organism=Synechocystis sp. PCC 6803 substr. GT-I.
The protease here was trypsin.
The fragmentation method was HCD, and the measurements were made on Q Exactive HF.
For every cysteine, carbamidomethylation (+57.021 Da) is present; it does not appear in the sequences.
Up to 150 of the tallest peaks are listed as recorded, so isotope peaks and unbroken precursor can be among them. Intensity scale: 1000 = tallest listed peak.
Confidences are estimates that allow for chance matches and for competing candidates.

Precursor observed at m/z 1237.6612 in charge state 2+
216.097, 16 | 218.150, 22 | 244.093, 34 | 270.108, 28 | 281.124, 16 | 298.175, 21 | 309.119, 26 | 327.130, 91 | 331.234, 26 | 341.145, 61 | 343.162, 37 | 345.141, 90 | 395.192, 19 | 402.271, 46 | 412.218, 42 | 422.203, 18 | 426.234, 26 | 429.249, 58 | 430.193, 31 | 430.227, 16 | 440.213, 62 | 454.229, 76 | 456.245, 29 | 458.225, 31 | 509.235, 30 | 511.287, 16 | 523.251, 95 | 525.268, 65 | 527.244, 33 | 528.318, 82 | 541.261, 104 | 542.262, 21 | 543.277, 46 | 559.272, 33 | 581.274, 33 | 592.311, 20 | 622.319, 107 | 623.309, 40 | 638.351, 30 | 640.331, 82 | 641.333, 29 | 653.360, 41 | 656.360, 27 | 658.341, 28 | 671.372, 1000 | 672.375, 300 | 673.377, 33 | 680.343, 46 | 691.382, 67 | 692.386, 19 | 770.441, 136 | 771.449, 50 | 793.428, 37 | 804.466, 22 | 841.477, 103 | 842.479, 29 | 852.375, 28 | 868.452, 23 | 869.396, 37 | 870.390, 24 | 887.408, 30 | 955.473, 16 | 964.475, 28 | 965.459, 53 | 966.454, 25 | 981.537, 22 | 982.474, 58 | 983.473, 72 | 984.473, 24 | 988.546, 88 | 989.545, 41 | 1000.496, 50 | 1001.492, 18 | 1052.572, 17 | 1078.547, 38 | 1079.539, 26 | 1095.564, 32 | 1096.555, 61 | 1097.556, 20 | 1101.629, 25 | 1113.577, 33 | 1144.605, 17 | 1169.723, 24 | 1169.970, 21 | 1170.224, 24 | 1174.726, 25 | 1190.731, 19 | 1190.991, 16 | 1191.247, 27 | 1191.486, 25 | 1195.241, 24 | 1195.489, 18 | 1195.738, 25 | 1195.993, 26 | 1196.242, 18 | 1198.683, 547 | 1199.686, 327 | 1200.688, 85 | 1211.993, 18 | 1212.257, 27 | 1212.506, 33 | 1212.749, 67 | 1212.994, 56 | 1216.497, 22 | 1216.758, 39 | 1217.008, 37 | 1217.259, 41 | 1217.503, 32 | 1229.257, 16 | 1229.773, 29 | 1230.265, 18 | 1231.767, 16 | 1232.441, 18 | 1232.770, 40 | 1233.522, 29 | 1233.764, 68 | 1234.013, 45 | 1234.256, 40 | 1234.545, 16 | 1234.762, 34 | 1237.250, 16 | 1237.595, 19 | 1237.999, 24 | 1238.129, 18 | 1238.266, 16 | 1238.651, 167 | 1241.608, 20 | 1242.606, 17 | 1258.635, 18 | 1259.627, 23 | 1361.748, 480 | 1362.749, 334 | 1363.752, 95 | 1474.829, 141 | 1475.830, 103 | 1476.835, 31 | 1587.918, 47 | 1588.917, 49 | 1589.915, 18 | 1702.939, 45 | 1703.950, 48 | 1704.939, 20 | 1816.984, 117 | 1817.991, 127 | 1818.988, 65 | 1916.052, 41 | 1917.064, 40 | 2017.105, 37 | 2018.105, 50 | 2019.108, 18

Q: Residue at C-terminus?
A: The residue is lysine (K).

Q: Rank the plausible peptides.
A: ENTLTVNDLIYPLFAVPGN[+0.9840]AIAK
Certainty: probable, 95%

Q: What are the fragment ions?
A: y2 at 218.15 | y3 at 331.23 | y4 at 402.27 | y7 at 671.37 | y8 at 770.44 | y9 at 841.48 | y10 at 988.55 | y11 at 1101.63 | y12 at 1198.68 | y13 at 1361.75 | y14 at 1474.83 | y15 at 1587.92 | y16 at 1702.94 | y17 at 1816.98 | y18 at 1916.05 | y19 at 2017.11 | b2 at 244.09 | b3 at 345.14 | b4 at 458.23 | b5 at 559.27 | b6 at 658.34 | b8 at 887.41 | b9 at 1000.50 | b10 at 1113.58 | b3-H2O at 327.13 | b4-H2O at 440.21 | b5-H2O at 541.26 | b6-H2O at 640.33 | b8-H2O at 869.40 | b9-NH3 at 983.47 | b10-H2O at 1095.56 | b10-NH3 at 1096.56 | b11-H2O at 1258.64 | b11-NH3 at 1259.63 | a2 at 216.10 | a4 at 430.23 | int. PGN[+0.9840] at 270.11 | int. PGN[+0.9840]A at 341.15 | int. NDL at 343.16 | int. PLFA at 429.25 | int. TVND at 430.19 | int. PGN[+0.9840]AI at 454.23 | int. NDLI at 456.25 | int. PGN[+0.9840]AIA at 525.27 | int. PLFAV at 528.32 | b5-H2O 13C at 542.26 | b6-H2O 13C at 641.33 | y7 13C at 672.38 | y7 13C2 at 673.38 | y8 13C at 771.45 | y9 13C at 842.48 | b9-NH3 13C at 984.47 | y10 13C at 989.55 | b9 13C at 1001.49 | b10-NH3 13C at 1097.56 | y12 13C at 1199.69 | y12 13C2 at 1200.69 | y13 13C at 1362.75 | y13 13C2 at 1363.75 | y14 13C at 1475.83 | y14 13C2 at 1476.84 | y15 13C at 1588.92 | y15 13C2 at 1589.92 | y16 13C at 1703.95 | y16 13C2 at 1704.94 | y17 13C at 1817.99 | y17 13C2 at 1818.99 | y18 13C at 1917.06 | y19 13C at 2018.11 | y19 13C2 at 2019.11